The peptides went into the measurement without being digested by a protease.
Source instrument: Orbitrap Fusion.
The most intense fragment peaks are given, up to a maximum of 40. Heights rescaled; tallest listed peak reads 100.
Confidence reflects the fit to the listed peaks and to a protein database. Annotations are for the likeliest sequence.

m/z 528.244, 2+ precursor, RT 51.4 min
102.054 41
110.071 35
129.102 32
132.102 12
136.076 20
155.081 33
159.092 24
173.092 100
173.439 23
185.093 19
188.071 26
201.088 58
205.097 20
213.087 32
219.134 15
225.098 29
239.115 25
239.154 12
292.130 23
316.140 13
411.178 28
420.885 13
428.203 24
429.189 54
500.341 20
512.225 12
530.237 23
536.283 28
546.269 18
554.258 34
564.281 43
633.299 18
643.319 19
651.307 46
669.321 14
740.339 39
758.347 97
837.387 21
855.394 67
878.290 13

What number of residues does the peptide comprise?
9 amino acid residues.

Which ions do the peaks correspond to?
102.054 is E immonium, 110.071 is H immonium, 159.092 is W immonium, 173.092 is a2, 185.093 is internal PD-CO, 201.088 is b2, 205.097 is y1, 213.087 is internal PD, 225.098 is internal HS, 239.115 is internal TH, 292.130 is y2, 411.178 is y3-H2O, 428.203 is y7++, 429.189 is y3, 512.225 is y4-H2O, 530.237 is y4, 564.281 is internal PDLTH, 643.319 is y5, 651.307 is internal PDLTHS, 740.339 is y6-H2O, 758.347 is y6, 837.387 is y7-H2O, 855.394 is y7

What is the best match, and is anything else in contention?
{"AEPDLTHSW": "near certain"}

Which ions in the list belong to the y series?
y1, y2, y3, y4, y5, y6 and y7.

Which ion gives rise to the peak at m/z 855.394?
m/z 855.394 is assigned as y7, that is, the last 7 residues (PDLTHSW), charge 1+.

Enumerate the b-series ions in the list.
b2.

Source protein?
Protein-arginine deiminase type-1 (PADI1, Q9ULC6), residues 162 to 170.